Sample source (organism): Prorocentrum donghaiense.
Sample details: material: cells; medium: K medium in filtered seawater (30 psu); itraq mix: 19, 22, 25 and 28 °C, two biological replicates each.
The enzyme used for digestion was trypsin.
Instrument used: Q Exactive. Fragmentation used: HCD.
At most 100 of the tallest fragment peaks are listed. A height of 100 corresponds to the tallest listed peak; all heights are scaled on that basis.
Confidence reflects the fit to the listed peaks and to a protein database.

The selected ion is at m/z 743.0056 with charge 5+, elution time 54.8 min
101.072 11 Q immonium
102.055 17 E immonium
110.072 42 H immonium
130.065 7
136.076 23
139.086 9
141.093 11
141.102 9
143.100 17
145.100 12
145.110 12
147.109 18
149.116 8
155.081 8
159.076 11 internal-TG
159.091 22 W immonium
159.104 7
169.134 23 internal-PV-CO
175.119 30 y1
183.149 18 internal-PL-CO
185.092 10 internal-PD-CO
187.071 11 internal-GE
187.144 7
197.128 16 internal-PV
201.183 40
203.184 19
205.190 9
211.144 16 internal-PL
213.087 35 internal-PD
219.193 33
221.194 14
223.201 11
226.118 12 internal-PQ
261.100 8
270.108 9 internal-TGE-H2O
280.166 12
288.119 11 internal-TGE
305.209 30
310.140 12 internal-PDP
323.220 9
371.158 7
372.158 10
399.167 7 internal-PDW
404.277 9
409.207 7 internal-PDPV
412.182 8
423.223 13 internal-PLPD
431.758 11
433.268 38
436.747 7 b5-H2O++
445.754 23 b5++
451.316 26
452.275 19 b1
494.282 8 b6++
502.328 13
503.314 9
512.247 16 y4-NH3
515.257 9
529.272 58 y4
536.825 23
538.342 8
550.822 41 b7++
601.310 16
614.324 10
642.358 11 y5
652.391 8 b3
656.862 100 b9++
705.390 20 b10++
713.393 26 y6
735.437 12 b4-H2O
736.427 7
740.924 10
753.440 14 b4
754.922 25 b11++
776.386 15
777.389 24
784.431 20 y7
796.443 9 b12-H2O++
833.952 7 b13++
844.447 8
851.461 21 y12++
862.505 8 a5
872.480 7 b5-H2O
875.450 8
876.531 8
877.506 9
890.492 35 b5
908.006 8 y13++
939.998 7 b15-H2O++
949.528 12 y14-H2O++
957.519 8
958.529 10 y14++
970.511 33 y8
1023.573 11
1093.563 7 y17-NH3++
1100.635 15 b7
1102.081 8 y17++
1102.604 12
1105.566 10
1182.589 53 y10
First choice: [iTRAQ8plex]-FVTTHPLPDPVTGETLSK[iTRAQ8plex]PDWAALPQER 99%
Chemical formula: C155[13C]14H264N42[15N]2O49
Calculated monoisotopic mass: 3709.9929 Da
Mass error: -0.4 ppm
Share of listed intensity explained: 60%
Bonds covered: 20 of 27
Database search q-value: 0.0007
Observed mass: 3709.992 Da
Residues whose order the peaks leave open: V2-T3, P8-D9, T12-G13, S17-K18, P19-D20, P25-E27